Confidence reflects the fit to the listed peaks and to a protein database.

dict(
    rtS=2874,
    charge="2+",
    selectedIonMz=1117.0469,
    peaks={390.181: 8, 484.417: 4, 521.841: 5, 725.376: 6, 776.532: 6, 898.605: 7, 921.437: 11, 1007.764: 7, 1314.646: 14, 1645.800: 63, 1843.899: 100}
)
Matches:
1. NQFPTPFSFFVGSTFEGAPR | 0.60
Measured neutral mass: 2232.079 Da
Ions assigned: [(1843.90, "y17"), (1645.80, "y15"), (1314.65, "y12"), (921.44, "y9"), (390.18, "b3")]

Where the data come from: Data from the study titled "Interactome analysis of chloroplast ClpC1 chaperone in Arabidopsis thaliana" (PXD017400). The biological material was derived from Arabidopsis thaliana. Conditions of this sample: material: rosette leaf, StrepTactin affinity eluate. Protease: trypsin. The spectra were recorded on Q Exactive.